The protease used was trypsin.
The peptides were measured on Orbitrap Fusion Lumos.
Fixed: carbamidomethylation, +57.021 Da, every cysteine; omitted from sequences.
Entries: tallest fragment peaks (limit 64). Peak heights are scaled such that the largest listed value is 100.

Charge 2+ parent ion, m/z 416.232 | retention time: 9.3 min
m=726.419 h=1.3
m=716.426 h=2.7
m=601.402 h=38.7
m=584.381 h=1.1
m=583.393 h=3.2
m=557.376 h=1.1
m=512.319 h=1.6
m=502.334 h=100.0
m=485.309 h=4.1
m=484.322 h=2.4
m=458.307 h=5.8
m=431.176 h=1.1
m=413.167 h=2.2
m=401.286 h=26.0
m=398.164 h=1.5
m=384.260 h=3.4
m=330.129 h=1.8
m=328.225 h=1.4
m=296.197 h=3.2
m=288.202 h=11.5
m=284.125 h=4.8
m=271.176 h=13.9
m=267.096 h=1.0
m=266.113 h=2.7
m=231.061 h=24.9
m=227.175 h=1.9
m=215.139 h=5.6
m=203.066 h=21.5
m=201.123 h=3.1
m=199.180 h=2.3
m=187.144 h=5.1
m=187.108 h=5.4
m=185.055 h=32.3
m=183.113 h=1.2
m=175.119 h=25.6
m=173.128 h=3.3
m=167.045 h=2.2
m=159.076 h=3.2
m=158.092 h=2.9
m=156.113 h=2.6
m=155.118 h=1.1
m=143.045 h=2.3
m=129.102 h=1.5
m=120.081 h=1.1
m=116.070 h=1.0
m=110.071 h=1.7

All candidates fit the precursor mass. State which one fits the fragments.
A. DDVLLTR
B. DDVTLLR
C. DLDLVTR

B (DDVTLLR).

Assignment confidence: 0.99
Fragment assignments:
m/z 175.119: y(1) +R
m/z 288.202: y(2) +L
m/z 401.286: y(3) +L
m/z 502.334: y(4) +T
m/z 601.402: y(5) +V
m/z 716.426: y(6) +D
m/z 231.061: b(2) +DD
m/z 330.129: b(3) +V
m/z 431.176: b(4) +T
m/z 158.092: y(1)-NH3
m/z 271.176: y(2)-NH3
m/z 384.260: y(3)-NH3
m/z 484.322: y(4)-H2O
m/z 485.309: y(4)-NH3
m/z 583.393: y(5)-H2O
m/z 584.381: y(5)-NH3
m/z 413.167: b(4)-H2O
m/z 203.066: a(2)
m/z 173.128: VT-CO internal
m/z 183.113: VT-H2O internal
m/z 187.144: TL-CO internal
m/z 199.180: LL-CO internal
m/z 201.123: VT internal
m/z 215.139: TL internal
m/z 227.175: LL internal
m/z 328.225: TLL internal